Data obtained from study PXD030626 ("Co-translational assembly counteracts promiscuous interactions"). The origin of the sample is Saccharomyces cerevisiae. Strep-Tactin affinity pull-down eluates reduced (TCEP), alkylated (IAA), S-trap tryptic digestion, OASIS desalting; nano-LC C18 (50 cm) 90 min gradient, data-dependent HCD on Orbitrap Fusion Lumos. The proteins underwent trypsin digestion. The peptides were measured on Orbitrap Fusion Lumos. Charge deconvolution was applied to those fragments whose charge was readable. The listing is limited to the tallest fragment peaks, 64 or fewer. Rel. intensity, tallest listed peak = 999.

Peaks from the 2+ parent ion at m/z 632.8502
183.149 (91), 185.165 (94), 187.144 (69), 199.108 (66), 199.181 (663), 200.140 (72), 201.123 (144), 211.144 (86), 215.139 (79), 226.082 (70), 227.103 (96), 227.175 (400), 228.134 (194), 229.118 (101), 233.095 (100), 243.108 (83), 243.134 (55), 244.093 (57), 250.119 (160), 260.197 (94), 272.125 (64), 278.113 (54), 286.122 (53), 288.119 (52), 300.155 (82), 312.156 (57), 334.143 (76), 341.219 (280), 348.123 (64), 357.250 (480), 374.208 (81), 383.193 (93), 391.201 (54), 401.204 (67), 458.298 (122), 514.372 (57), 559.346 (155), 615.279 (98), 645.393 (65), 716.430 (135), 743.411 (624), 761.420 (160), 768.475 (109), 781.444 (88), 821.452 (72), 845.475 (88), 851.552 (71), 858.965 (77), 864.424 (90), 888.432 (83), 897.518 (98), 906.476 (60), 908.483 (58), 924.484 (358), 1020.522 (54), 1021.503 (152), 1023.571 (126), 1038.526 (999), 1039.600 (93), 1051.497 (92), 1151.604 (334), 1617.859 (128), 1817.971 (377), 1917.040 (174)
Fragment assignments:
183.149	int. PL-CO
199.108	int. TP
199.181	a2
200.140	int. LN-CO
211.144	int. PL
227.175	b2
228.134	int. LN
250.119	int. NY-CO
260.197	y2
278.113	int. NY
300.155	int. TTP
341.219	b3
357.250	y3
391.201	int. LNY
458.298	y4
559.346	y5
743.411	y6-H2O
761.420	y6
906.476	y7-H2O
924.484	y7
1020.522	y8-H2O
1021.503	y8-NH3
1038.526	y8
1151.604	y9
Proposed peptide: ILNYW(ox)TTPLK 90%
Modified residues: oxidation on W5; Error: -0.4 ppm; Share of listed intensity explained: 61%; Bonds covered: 8 of 9; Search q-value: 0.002; From protein: Protein PSP2 (PSP2, P50109); Location: 184-193